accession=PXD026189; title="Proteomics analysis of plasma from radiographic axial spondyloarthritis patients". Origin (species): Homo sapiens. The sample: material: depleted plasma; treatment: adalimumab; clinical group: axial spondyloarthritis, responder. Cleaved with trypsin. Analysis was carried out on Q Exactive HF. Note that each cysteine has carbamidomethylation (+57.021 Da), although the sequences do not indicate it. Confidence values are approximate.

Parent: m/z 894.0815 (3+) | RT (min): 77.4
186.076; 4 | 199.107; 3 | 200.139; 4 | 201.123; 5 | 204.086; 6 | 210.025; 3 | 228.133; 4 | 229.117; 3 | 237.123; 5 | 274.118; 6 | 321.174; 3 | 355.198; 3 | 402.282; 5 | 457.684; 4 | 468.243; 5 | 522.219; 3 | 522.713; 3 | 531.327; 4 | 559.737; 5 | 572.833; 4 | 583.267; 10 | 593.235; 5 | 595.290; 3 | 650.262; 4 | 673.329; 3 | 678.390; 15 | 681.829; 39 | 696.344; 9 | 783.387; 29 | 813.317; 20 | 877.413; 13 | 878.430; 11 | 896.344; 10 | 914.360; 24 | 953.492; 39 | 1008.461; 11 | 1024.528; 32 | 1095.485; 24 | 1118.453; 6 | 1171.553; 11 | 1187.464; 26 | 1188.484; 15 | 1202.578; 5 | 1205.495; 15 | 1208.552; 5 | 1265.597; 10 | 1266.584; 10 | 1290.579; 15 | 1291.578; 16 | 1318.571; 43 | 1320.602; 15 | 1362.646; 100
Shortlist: {"M[+15.9949]YS[-18.0106]VNGYTFGSLPGLSMCAEDRVK": "80%"}
Measured neutral mass: 2679.223 Da
Peaks accounted for: 402.282 is y3 +RVK; 877.413 is y7; 1008.461 is y8 +M; 1095.485 is y9 +S; 1208.552 is y10 +L; 1265.597 is y11 +G; 1362.646 is y12 +P; 681.829 is y12(2+); 593.235 is b5; 650.262 is b6 +G; 813.317 is b7 +Y; 914.360 is b8 +T; 1118.453 is b10 +FG; 1205.495 is b11 +S; 1318.571 is b12 +L; 896.344 is b8-H2O; 1187.464 is b11-H2O; 1188.484 is b11-NH3; 1290.579 is a12; 201.123 is int(SL); 355.198 is int(GSLP); 1291.578 is a12+i